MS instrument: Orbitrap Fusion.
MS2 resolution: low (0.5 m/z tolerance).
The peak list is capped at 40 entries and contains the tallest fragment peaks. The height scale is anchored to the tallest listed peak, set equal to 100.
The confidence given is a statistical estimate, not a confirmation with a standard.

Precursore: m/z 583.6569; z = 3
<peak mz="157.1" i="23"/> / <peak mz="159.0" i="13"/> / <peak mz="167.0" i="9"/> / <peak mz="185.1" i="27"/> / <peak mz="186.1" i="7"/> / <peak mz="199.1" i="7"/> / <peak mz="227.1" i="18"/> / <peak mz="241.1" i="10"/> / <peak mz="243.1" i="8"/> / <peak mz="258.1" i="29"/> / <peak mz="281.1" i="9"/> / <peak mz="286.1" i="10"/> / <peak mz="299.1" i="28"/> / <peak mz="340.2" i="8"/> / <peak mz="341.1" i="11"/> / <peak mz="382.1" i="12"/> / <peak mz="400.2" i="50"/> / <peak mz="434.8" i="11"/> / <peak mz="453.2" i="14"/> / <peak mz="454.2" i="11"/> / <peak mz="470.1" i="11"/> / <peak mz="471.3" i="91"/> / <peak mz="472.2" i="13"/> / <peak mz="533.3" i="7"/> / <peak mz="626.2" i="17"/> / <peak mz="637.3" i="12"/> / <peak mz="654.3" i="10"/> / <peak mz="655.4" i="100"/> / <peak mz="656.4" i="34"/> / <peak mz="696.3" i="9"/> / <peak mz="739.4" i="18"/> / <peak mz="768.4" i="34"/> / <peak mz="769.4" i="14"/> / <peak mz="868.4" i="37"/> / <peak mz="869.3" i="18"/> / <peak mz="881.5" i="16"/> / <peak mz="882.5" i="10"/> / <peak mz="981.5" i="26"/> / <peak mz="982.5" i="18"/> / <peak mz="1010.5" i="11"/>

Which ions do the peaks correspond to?
m/z 185.1: y1+
m/z 299.1: y3+
m/z 400.2: y4+
m/z 471.3: y5+
m/z 655.4: y7+
m/z 768.4: y8+
m/z 881.5: y9+
m/z 1010.5: y10+
m/z 286.1: b2+
m/z 626.2: b6+
m/z 739.4: b7+
m/z 868.4: b8+
m/z 434.8: b8++
m/z 981.5: b9+
m/z 167.0: y1-H2O+
m/z 281.1: y3-H2O+
m/z 453.2: y5-H2O+
m/z 637.3: y7-H2O+
m/z 258.1: a2+
m/z 382.1: b4-H2O+ or y4-H2O+
m/z 159.0: Imm-W
m/z 472.2: y5+ M+1
m/z 656.4: y7+ M+1
m/z 769.4: y8+ M+1
m/z 869.3: b8+ M+1
m/z 882.5: y9+ M+1
m/z 982.5: b9+ M+1

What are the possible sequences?
WVGGPEIELIAIATGGR[Label:13C(6)15N(4)] (prob. 0.99)

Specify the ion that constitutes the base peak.
The peak at m/z 655.4 is the ion y7+, which here means the last 7 residues (AIATGGR), charge 1+.

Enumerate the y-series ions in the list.
y1, y3, y4, y5, y7, y8, y9 and y10.

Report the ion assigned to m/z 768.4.
It is y8+ at m/z 768.4: the last 8 residues (IAIATGGR), charge 1+.